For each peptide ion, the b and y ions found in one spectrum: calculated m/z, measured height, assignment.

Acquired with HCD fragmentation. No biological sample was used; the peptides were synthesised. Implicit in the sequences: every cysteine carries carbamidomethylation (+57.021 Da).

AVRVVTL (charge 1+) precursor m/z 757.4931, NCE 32
626.398 | 333 b6
587.388 | 179 y5
525.351 | 308 b5
426.282 | 308 b4
327.214 | 1000 b3
233.150 | 128 y2
171.113 | 256 b2

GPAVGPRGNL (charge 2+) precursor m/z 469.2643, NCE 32
806.427 | 30 b9
783.447 | 430 y8
712.410 | 450 y7
613.342 | 1000 y6
556.320 | 210 y5
440.754 | 30 y9²⁺
403.717 | 20 b9²⁺
325.187 | 40 b4
226.119 | 450 b3
155.081 | 350 b2
132.102 | 30 y1

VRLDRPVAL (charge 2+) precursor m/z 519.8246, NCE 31
783.472 | 880 y7
670.388 | 270 y6
640.389 | 180 b5
555.361 | 870 y5
484.288 | 1000 b4
470.290 | 140 y8²⁺
454.277 | 510 b8²⁺
418.759 | 180 b7²⁺
399.260 | 300 y4
369.261 | 70 b3
320.698 | 390 b5²⁺
256.177 | 230 b2
203.139 | 540 y2
132.102 | 370 y1

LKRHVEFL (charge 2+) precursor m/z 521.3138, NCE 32
928.536 | 138 y7
910.526 | 108 b7
800.441 | 215 y6
763.457 | 815 b6
644.340 | 46 y5
634.415 | 338 b5
535.346 | 185 b4
464.772 | 354 y7²⁺
455.767 | 1000 b7²⁺
408.213 | 15 y3
398.287 | 123 b3
382.232 | 708 b6²⁺
317.711 | 138 b5²⁺
279.170 | 554 y2
268.177 | 46 b4²⁺
242.186 | 15 b2
132.102 | 185 y1

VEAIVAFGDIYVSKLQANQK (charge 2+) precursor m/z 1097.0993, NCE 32
1780.959 | 110 y16
1733.947 | 20 b16
1681.891 | 290 y15
1610.854 | 280 y14
1463.785 | 370 y13
1406.764 | 100 y12
1291.737 | 140 y11
1178.653 | 320 y10
1015.589 | 210 y9
983.044 | 30 y18²⁺
947.525 | 40 y17²⁺
916.521 | 320 y8
902.462 | 70 b9
890.983 | 120 y16²⁺
841.449 | 90 y15²⁺
829.489 | 100 y7
805.930 | 60 y14²⁺
787.435 | 20 b8
732.396 | 20 y13²⁺
730.413 | 50 b7
701.394 | 190 y6
646.372 | 30 y11²⁺
588.310 | 150 y5
583.345 | 150 b6
512.308 | 150 b5
460.251 | 150 y4
413.239 | 570 b4
389.214 | 100 y3
300.155 | 1000 b3
275.171 | 40 y2
229.118 | 360 b2
147.113 | 20 y1

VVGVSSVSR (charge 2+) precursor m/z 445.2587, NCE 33
790.442 | 120 y8
691.373 | 1000 y7
634.352 | 50 y6
535.283 | 300 y5
448.251 | 60 y4
361.219 | 20 y3
262.151 | 10 y2
256.166 | 100 b3
199.144 | 140 b2
175.119 | 170 y1

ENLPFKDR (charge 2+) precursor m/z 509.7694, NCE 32
889.489 | 20 y7
844.420 | 10 b7
775.446 | 90 y6
662.362 | 1000 y5
565.309 | 120 y4
445.248 | 20 y7²⁺
418.241 | 60 y3
388.227 | 70 y6²⁺
357.177 | 40 b3
331.685 | 280 y5²⁺
290.146 | 30 y2
244.093 | 440 b2
175.119 | 150 y1

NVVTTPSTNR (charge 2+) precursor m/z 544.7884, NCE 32
875.458 | 1000 y8
776.390 | 890 y7
675.342 | 240 y6
612.335 | 60 b6
574.294 | 490 y5
477.242 | 20 y4
414.235 | 20 b4
390.210 | 10 y3
338.175 | 20 y6²⁺
313.187 | 160 b3
289.162 | 10 y2
287.651 | 40 y5²⁺
214.119 | 550 b2
175.119 | 50 y1

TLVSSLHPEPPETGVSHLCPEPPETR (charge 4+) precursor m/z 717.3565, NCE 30
1133.531 | 54 y20²⁺
1098.525 | 216 y9
1065.002 | 729 y19²⁺
985.441 | 432 y8
964.510 | 27 b9
951.954 | 865 y17²⁺
922.457 | 27 y25³⁺
903.428 | 135 y16²⁺
884.762 | 865 y24³⁺
851.739 | 406 y23³⁺
825.410 | 541 y7
822.729 | 54 y22³⁺
790.380 | 81 y14²⁺
756.704 | 135 b21³⁺
756.023 | 108 y20³⁺
728.357 | 81 y6
661.812 | 81 y11²⁺
634.972 | 162 y17³⁺
618.296 | 81 y10²⁺
599.315 | 595 y5
314.207 | 81 b3
276.167 | 216 y2
215.139 | 1000 b2
175.119 | 54 y1

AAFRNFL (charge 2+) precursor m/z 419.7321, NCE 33
767.420 | 390 y6
707.362 | 120 b6
696.383 | 1000 y5
560.294 | 290 b5
549.314 | 180 y4
446.251 | 120 b4
279.170 | 40 y2
143.081 | 200 b2
132.102 | 160 y1

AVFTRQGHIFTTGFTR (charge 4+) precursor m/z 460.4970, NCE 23
897.469 | 10 b8
829.420 | 90 y7
708.873 | 50 b13²⁺
682.352 | 100 y6
680.362 | 10 b12²⁺
629.838 | 110 b11²⁺
589.981 | 120 y15³⁺
581.304 | 120 y5
579.314 | 80 b10²⁺
556.958 | 1000 y14³⁺
507.936 | 30 y13³⁺
505.780 | 60 b9²⁺
480.257 | 350 y4
449.238 | 70 b8²⁺
423.235 | 120 y3
291.156 | 20 y5²⁺
276.167 | 140 y2
240.632 | 20 y4²⁺
212.121 | 30 y3²⁺
175.119 | 20 y1
171.113 | 120 b2